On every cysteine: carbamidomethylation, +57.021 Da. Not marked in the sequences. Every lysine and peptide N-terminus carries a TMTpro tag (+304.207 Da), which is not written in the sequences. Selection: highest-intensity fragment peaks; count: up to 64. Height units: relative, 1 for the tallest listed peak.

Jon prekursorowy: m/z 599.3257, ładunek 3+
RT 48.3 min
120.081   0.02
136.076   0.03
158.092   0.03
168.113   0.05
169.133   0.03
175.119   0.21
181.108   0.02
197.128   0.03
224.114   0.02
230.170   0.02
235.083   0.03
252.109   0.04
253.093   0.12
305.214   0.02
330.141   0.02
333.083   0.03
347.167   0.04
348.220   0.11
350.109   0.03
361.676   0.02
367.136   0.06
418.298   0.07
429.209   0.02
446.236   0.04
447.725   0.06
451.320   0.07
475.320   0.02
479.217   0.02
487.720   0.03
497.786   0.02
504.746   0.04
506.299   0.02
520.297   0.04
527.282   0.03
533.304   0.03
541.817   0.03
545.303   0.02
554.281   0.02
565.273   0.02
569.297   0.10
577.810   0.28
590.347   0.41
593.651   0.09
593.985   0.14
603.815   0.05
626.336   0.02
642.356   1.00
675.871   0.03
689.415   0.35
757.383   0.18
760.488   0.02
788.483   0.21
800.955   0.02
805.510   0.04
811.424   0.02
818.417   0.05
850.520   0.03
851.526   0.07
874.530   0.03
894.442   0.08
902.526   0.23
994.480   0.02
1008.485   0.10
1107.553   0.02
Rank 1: IGDVVNHDPVVGDR
Assignment confidence: 0.99
Modified residues: only the fixed ones; Monoisotopic mass: 1794.9549 Da; Cleavages seen: 12 of 13; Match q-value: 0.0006; Precursor neutral mass: 1794.955 Da; Termini: one end was not made by the enzyme
Fragment annotation: y1 (175.119), y3 (347.167), y4 (446.236), y5 (545.303), y6 (642.356), y7 (757.383), y8 (894.442), y8(2+) (447.725), y9 (1008.485), y9(2+) (504.746), y10 (1107.553), y10(2+) (554.281), y11(2+) (603.815), b1 (418.298), b2 (475.320), b3 (590.347), b4 (689.415), b5 (788.483), b6 (902.526), b7(2+) (520.297), b8(2+) (577.810), b9(2+) (626.336), b10(2+) (675.871), b13(2+) (811.424), y1-NH3 (158.092), y3-NH3 (330.141), y4-NH3 (429.209), b8-NH3(2+) (569.297), a5 (760.488), a6 (874.530), parent-NH3(3+) (593.651), internal PV-CO (169.133), internal PV (197.128), internal NH-CO (224.114), internal NH (252.109), internal HD (253.093), internal NHD (367.136), intact tag (305.214), parent-NH3(3+)+i (593.985)

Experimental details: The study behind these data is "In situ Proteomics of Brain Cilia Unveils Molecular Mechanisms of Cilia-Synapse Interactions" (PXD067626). This one is from Mus musculus. Sample details: extract: streptavidin-enriched biotinylated proteins; fraction: fraction 4. Proteins were cut into peptides with trypsin. Dissociation method: HCD.